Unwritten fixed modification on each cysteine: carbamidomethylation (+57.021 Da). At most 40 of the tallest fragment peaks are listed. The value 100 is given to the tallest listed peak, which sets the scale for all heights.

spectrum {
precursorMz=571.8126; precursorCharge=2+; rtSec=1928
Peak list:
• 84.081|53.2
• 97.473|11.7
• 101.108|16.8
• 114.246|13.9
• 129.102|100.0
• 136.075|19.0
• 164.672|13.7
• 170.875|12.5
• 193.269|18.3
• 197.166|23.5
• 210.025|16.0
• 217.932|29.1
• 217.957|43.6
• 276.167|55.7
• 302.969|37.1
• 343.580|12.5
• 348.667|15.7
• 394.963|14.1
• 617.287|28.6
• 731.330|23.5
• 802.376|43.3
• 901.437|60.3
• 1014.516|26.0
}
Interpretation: KIVANPEDTR 0.99
Calculated monoisotopic mass: 1141.6091 Da; Intensity explained: 45%; From protein: Small ribosomal subunit protein uS15m (MRPS15, P82914); Residues whose order the peaks leave open: P6-D8, T9-R10
What each peak is: K-NH3 immonium 84.08 | a1 101.11 | y2 276.17 | y5 617.29 | y6 731.33 | y7 802.38 | y8 901.44 | y9 1014.52

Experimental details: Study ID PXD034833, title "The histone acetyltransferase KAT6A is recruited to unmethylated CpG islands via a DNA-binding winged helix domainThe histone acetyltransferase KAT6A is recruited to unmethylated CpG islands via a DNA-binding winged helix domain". Source species: Homo sapiens. Experimental condition: strain: HEK293; material: cells; extract: FLAG immunoprecipitation. For digestion, trypsin was used. Fragment spectra were generated by HCD and measured on Q Exactive HF.